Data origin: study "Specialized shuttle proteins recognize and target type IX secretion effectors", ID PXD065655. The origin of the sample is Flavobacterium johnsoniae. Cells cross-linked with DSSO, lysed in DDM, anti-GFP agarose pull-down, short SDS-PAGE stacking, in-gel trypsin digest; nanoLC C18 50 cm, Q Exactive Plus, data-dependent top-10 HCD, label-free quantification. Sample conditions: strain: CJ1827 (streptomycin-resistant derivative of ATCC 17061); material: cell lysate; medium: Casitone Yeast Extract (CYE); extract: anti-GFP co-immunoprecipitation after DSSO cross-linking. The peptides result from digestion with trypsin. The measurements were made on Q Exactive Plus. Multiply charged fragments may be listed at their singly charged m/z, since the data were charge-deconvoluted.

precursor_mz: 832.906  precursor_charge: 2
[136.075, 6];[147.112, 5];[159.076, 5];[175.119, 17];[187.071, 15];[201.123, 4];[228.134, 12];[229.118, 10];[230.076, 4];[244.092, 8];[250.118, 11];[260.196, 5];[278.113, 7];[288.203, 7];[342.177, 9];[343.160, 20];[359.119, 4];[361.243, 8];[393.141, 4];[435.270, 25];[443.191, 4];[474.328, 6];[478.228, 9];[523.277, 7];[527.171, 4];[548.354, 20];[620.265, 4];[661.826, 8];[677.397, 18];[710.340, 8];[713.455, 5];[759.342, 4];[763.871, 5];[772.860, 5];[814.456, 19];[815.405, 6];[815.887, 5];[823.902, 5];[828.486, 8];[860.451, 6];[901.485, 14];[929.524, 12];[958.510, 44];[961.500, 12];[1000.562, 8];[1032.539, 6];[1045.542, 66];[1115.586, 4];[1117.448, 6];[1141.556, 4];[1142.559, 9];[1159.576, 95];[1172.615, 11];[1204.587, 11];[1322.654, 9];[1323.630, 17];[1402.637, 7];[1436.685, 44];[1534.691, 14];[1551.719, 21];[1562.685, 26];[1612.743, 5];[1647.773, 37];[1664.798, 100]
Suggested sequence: LN(deam)NYNSGSHEIFLR, 0.95; or LNN(deam)YNSGSHEIFLR, 0.05
Mods: deamidation on N2
Formula: C73H109N21O24
Share of listed intensity explained: 68%
Backbone bonds with an ion: 13 of 13
Order not shown by the fragments: none
Identified fragments (top candidate): y1 +R 175.119; y2 +L 288.203; y3 +F 435.270; y4 +I 548.354; y5 +E 677.397; y6 +H 814.456; y7 +S 901.485; y8 +G 958.510; y9 +S 1045.542; y9++ 523.277; y10 +N 1159.576; y11 +Y 1322.654; y11++ 661.826; y12 +N 1436.685; y13 +N(deam) 1551.719; b2 +LN(deam) 229.118; b3 +N 343.160; b5 +YN 620.265; b10 1117.448; y10-NH3 1142.559; y12-NH3++ 710.340; y13-NH3 1534.691; a2 201.123; parent-H2O++ 823.902; parent 1664.798; internal-N(deam)N 230.076; internal-NY-CO 250.118; internal-NY 278.113; internal-N(deam)NY 393.141; immonium Y 136.075